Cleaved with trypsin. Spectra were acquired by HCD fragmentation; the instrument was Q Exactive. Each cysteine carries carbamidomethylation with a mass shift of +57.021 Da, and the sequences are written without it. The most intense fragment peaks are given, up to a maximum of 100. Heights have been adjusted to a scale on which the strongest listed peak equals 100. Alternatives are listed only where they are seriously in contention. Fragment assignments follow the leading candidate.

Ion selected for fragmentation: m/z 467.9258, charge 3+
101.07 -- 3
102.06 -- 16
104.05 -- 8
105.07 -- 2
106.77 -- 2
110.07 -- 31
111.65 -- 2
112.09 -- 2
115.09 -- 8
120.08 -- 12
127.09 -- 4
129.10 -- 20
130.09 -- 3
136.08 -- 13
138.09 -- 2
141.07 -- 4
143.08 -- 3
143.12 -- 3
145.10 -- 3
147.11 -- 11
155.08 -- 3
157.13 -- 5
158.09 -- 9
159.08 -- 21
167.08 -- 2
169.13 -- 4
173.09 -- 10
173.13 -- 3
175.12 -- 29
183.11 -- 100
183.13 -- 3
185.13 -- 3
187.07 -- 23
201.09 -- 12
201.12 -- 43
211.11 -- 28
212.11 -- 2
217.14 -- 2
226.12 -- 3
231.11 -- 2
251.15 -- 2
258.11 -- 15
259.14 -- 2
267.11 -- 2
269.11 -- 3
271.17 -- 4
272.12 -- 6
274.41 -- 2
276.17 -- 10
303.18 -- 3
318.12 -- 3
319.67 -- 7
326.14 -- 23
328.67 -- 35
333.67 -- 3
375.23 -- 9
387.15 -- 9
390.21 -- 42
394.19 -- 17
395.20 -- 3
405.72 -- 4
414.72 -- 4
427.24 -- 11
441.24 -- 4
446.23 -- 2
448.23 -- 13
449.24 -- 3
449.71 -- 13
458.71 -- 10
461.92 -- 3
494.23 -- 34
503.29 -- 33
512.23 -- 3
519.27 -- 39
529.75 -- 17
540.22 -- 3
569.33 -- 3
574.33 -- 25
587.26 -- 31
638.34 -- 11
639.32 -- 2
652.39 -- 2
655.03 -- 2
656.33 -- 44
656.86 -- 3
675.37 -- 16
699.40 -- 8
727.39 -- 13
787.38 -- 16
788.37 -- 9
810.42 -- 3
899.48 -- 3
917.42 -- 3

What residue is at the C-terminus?
It is arginine (R).

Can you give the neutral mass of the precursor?
The value is 1400.756 Da, the product of (m/z − 1.00728) and 3.

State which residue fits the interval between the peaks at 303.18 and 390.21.
The two peaks differ by 87.03; this matches serine (S), residue mass 87.03.

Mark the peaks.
[(390.21, "y3"), (503.29, "y4"), (175.12, "y1"), (574.33, "y5"), (675.37, "y6"), (727.39, "b7"), (120.08, "immonium F"), (638.34, "b6-18"), (158.09, "y1-17"), (699.40, "a7"), (319.67, "b6-18(2+)"), (405.72, "b8-18(2+)"), (441.24, "b9-18(2+)"), (414.72, "b8(2+)"), (101.07, "immonium Q"), (899.48, "b9"), (461.92, "precursor-18(3+)"), (303.18, "y2"), (810.42, "b8-18"), (656.86, "y12-18(2+)"), (639.32, "b6-17"), (112.09, "immonium R-17")]

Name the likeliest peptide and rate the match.
APRPFSATALSQR (firm)

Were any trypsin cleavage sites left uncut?
No, none.

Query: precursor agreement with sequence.
Error +2.2 ppm vs. calculated m/z 467.9248.

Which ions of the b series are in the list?
b7, b8 and b9.

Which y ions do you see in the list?
y1, y2, y3, y4, y5 and y6.